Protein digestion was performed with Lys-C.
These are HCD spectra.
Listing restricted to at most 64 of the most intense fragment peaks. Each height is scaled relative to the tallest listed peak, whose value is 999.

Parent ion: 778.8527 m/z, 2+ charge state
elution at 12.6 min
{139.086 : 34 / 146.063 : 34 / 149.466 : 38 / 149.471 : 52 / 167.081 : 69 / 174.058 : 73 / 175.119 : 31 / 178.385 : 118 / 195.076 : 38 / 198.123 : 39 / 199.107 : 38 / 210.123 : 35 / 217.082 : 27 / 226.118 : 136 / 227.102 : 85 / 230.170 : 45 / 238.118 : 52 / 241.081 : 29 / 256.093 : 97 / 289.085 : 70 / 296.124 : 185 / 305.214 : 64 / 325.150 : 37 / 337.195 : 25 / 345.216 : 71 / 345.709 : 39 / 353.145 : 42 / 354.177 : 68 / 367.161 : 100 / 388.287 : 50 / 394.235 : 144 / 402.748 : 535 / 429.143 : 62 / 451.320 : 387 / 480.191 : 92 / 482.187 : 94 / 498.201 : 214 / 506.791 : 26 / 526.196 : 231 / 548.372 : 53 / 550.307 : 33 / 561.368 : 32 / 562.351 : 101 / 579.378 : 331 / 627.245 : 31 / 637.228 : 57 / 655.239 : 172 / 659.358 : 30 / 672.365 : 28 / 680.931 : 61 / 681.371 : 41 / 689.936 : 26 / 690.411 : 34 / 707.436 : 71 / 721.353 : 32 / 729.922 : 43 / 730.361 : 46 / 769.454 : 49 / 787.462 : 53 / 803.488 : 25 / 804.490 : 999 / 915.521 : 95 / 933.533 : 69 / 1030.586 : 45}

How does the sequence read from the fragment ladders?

In neutral form, the 2+ precursor at m/z 778.8527 has a mass of 1555.691 Da.

The y-ion series, read from the C-terminus, with a start of 19.018 (water plus a proton):
y1 451.320: +432.302 = K(+304.21)
y2 579.378: +128.058 = Q
y3 707.436: +128.058 = Q
y4 804.490: +97.054 = P
y5 933.533: +129.043 = E
y6 1030.586: +97.053 = P
Delta mass, final y ion to intact peptide (MH+): 526.11 = an open gap

b ions, from the N-terminus, starting at a proton (1.007):
b1 174.058: +173.051 = M with the terminal +42.01
b2 289.085: +115.027 = D

From b 289.085, y 1030.586 and the neutral mass: 238.03 = an open gap

What the steps support is (ac)-MD(238.03 Da)PEPQQK(tmtpro); they leave the rest open.

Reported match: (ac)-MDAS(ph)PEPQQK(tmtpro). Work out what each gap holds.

AS(ph) accounts for the 238.03 gap (calc. 238.035).
The whole peptide comes to 1555.691 Da, against 1555.691 measured.

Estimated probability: 99%
Annotation:
- a1, 146.063
- b1, 174.058
- int. PQ-CO, 198.123
- int. PE-CO, 199.107
- int. PQ, 226.118
- int. PE, 227.102
- b2, 289.085
- intact tag, 305.214
- int. PQQ, 354.177
- b4-H3PO4, 429.143
- y1, 451.320
- y6-H2O++, 506.791
- b5-H3PO4, 526.196
- y7-H3PO4++, 550.307
- y2-H2O, 561.368
- y2-NH3, 562.351
- y2, 579.378
- b6-H3PO4, 655.239
- y3-NH3, 690.411
- y3, 707.436
- y4-NH3, 787.462
- y4, 804.490
- y5-H2O, 915.521
- y5, 933.533
- y6, 1030.586